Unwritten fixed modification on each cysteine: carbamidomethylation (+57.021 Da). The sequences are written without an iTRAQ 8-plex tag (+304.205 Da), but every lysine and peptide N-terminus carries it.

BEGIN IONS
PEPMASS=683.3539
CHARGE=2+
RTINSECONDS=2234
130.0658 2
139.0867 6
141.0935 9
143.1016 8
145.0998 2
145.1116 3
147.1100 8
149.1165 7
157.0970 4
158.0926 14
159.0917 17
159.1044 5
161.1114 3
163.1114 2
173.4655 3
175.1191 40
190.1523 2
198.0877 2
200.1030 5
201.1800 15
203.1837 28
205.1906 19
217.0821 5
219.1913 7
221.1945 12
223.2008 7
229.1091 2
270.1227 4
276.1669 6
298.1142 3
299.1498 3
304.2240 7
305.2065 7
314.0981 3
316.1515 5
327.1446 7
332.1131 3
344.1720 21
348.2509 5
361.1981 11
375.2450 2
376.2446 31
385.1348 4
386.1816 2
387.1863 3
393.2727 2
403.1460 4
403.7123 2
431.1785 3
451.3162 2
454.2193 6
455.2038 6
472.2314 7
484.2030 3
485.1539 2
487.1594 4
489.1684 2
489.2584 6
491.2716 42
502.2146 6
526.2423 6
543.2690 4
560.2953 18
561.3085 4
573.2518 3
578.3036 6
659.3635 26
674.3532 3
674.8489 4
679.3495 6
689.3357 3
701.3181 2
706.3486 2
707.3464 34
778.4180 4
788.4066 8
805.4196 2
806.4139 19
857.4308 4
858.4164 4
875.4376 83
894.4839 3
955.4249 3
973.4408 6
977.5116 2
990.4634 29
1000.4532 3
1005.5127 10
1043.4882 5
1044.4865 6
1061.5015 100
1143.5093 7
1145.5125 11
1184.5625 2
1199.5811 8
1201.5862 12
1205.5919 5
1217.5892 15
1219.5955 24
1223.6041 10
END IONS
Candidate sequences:
  AN[Deamidated]SEVAQWR, high, 99%
Formula: C52[13C]7H92N17[15N]O19 | Precursor mass error: -4.3 ppm | Share of listed intensity explained: 50% | Bond coverage: 8 of 8 | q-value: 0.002 | Measured neutral mass: 1364.693 Da | Order taken from the database: none
What each peak is: 875.4376 -> y7, 491.2716 -> b2, 175.1191 -> y1, 707.3464 -> b4, 376.2446 -> b1, 990.4634 -> y8, 659.3635 -> y5, 344.1720 -> y2-NH3, 806.4139 -> b5, 560.2953 -> y4, 159.0917 -> immonium W, 158.0926 -> y1-NH3, 361.1981 -> y2, 1005.5127 -> b7, 788.4066 -> y6, 472.2314 -> y3-NH3, 973.4408 -> y8-NH3, 489.2584 -> y3, 578.3036 -> b3, 200.1030 -> internal AQ, 316.1515 -> internal SEV, 348.2509 -> a1, 217.0821 -> internal SE, 543.2690 -> y4-NH3, 857.4308 -> y7-H2O, 858.4164 -> y7-NH3, 674.8489 -> p-NH3 2+, 689.3357 -> b4-H2O, 387.1863 -> internal SEVA, 674.3532 -> p-H2O 2+, 431.1785 -> internal N[Deamidated]SEV, 386.1816 -> internal AQW

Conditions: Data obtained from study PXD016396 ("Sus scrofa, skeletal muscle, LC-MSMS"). The material is from Sus scrofa domesticus. Sample details: run type: fraction series; strain: Duroc x Landrace x Large White crossbred; material: longissimus dorsi skeletal muscle; multiplexed diets: control (1.31% lysine), lysine deficiency (0.83% lysine), lysine rescue, pooled reference; fraction: 8. Digestion: trypsin. Spectra were recorded on Orbitrap Fusion using HCD fragmentation.